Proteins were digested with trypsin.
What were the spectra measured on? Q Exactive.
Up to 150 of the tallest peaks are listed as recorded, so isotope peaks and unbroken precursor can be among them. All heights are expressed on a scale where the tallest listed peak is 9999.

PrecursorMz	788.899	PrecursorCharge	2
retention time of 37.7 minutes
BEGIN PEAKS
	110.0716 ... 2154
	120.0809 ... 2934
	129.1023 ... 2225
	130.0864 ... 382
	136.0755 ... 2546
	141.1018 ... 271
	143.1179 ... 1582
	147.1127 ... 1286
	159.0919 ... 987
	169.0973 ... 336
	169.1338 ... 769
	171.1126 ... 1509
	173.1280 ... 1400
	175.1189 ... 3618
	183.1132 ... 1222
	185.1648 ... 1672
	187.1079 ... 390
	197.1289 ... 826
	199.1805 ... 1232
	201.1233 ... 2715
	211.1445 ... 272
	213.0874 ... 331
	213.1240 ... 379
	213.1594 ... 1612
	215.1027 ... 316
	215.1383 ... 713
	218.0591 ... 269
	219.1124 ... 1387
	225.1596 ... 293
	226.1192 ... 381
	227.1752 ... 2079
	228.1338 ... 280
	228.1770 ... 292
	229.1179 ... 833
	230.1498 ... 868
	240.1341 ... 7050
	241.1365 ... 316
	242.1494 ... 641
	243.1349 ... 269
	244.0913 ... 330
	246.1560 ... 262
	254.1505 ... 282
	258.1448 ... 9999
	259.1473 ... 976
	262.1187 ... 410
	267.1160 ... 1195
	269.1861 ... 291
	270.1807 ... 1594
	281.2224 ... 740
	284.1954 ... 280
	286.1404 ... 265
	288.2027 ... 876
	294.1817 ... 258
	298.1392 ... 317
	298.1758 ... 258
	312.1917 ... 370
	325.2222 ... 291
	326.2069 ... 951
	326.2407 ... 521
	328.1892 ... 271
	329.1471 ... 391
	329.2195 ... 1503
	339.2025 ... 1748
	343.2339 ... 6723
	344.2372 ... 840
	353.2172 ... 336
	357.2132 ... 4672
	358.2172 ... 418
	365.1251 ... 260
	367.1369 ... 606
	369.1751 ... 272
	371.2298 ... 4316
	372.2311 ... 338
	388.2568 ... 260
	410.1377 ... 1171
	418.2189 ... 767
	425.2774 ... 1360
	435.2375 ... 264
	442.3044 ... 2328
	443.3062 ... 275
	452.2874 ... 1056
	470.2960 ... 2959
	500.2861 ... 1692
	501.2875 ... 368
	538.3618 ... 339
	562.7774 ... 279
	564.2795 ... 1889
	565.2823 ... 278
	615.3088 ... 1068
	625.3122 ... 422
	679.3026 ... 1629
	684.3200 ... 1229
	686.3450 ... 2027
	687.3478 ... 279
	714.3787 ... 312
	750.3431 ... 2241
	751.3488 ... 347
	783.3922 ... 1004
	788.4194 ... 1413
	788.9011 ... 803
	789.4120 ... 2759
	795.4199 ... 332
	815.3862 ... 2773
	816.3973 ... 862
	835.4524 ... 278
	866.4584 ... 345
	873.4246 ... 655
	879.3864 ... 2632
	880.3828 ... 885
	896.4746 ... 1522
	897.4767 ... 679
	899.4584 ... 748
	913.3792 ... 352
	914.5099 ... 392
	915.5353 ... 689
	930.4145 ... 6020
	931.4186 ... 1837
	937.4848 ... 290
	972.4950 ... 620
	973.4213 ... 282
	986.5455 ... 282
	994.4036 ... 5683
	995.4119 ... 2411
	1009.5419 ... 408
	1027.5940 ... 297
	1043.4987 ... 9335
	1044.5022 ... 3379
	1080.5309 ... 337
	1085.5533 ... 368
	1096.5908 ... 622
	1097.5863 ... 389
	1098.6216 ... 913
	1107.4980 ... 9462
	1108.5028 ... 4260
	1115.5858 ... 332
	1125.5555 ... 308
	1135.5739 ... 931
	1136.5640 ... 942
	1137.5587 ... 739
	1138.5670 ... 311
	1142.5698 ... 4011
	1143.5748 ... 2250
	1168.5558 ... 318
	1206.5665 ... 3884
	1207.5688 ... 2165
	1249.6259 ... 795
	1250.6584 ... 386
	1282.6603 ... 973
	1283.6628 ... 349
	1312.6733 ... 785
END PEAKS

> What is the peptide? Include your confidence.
{"LSGLVLDEADEM[+15.9949]LR": "99%"}

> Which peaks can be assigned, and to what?
mz,ion
258.1448,b3
1107.4980,y9
1043.4987,y9-64
240.1341,b3-18
343.2339,a4
930.4145,y8-64
357.2132,SGLV internal
371.2298,b4
1108.5028,y9 iso1
1142.5698,y10-64
1206.5665,y10
175.1189,y1
1044.5022,y9-64 iso1
470.2960,b5
815.3862,y7-64
201.1233,b2
879.3864,y7
442.3044,a5
1143.5748,y10-64 iso1
750.3431,y6
1207.5688,y10 iso1
686.3450,y6-64
564.2795,y4
931.4186,y8-64 iso1
500.2861,y4-64
185.1648,LV-28 internal
679.3026,y5
213.1594,LV internal
270.1807,GLV internal
143.1179,GL-28 internal
171.1126,GL internal
173.1280,a2
183.1132,b2-18
615.3088,y5-64
452.2874,b5-18
259.1473,b3 iso1
880.3828,y7 iso1
288.2027,y2
230.1498,a3
344.2372,a4 iso1
229.1179,LD internal
788.9011,prec(2+)
1312.6733,y12-64
326.2407,LVL internal
358.2172,SGLV internal iso1
501.2875,y4-64 iso1
751.3488,y6 iso1
372.2311,b4 iso1
353.2172,b4-18
241.1365,b3-18 iso1
687.3478,y6-64 iso1
565.2823,y4 iso1
443.3062,a5 iso1
328.1892,VLD internal
435.2375,y3

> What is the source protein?
ATP-dependent RNA helicase DeaD (deaD, A0A2T9QAZ0), residues 167 to 180; the same sequence is also encoded elsewhere (other genes: 1).